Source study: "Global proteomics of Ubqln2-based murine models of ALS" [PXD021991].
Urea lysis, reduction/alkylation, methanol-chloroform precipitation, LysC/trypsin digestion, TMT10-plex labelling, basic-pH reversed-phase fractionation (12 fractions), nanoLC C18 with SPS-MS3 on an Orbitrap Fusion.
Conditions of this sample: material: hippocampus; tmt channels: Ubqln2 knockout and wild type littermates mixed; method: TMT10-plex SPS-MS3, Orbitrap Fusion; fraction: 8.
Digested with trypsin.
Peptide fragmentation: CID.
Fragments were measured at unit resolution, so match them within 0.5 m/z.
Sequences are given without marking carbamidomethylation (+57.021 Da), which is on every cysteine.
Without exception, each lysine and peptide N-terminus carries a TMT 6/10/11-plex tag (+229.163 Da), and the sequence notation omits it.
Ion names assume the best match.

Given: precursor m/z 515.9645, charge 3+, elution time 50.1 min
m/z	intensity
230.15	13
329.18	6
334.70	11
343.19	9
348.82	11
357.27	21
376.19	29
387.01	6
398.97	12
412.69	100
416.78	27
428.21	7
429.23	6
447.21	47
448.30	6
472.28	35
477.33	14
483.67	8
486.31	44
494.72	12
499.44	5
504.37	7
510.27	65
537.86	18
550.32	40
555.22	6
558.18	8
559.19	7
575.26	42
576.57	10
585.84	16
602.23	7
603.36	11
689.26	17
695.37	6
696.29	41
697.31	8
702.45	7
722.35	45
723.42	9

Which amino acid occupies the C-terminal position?
Lysine, i.e. K.

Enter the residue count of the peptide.
Residue count: 9.

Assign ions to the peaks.
376.19 -> y1 +K; 447.21 -> y2 +A; 575.26 -> y3 +Q; 722.35 -> y4 +F; 494.72 -> y6++ +HQ; 537.86 -> y7++ +S; 602.23 -> y8++ +E; 343.19 -> b1 +I; 472.28 -> b2 +E; 696.29 -> b4 +SH; 348.82 -> b4++; 412.69 -> b5++ +Q; 486.31 -> b6++ +F; 550.32 -> b7++ +Q; 585.84 -> b8++ +A; 558.18 -> y3-NH3; 477.33 -> b6-H2O++; 510.27 -> parent-H2O+++; 448.30 -> y2 isotope; 697.31 -> b4 isotope; 723.42 -> y4 isotope

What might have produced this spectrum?
IESHQFQAK
Confidence in the match: very high

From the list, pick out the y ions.
y1, y2, y3, y4, y6, y7 and y8.

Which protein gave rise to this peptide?
F-actin-capping protein subunit alpha-2 (CAPZA2, P47755, Homo sapiens), residues 158 to 166; the same sequence is also encoded elsewhere (other genes: 1).

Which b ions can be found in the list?
b1, b2, b4, b5, b6, b7 and b8.